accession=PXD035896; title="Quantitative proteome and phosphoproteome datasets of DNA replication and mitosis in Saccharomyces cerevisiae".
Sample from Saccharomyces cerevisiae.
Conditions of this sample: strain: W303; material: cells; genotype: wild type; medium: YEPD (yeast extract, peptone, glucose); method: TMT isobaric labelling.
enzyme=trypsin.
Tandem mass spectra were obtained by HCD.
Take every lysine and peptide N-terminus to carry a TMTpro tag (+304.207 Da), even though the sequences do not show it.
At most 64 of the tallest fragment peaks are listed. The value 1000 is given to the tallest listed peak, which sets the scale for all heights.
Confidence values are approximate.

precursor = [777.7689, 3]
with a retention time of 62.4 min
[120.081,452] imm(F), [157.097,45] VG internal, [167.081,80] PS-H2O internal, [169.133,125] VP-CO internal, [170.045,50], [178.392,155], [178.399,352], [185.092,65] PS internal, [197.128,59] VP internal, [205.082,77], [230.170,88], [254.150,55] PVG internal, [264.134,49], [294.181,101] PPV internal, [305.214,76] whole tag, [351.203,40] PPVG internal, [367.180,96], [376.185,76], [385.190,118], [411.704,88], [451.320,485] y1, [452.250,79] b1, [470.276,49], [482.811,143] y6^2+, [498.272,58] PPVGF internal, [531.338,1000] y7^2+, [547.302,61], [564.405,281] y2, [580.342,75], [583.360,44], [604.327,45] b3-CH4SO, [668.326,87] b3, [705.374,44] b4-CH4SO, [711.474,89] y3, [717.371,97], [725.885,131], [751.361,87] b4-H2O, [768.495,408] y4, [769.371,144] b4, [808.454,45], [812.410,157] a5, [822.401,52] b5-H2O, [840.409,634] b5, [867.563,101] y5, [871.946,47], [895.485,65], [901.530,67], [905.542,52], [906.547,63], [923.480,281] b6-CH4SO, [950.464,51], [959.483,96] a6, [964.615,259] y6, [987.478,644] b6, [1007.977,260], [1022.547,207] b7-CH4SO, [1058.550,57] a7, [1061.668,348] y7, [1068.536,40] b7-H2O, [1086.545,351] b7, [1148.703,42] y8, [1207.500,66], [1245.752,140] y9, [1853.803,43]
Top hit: M(+15.99)TDTAFVPSPPVGFIK
Assignment confidence: 99%
Runners-up: nothing close
Monoisotopic mass: 2330.2841 Da
Matched intensity: 76%
Backbone bonds with an ion: 14 of 15
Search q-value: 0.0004
Protein match: AP-1-like transcription factor YAP4 (CIN5, P40917)
Species: Saccharomyces cerevisiae
Stretches of unproven order: T2-D3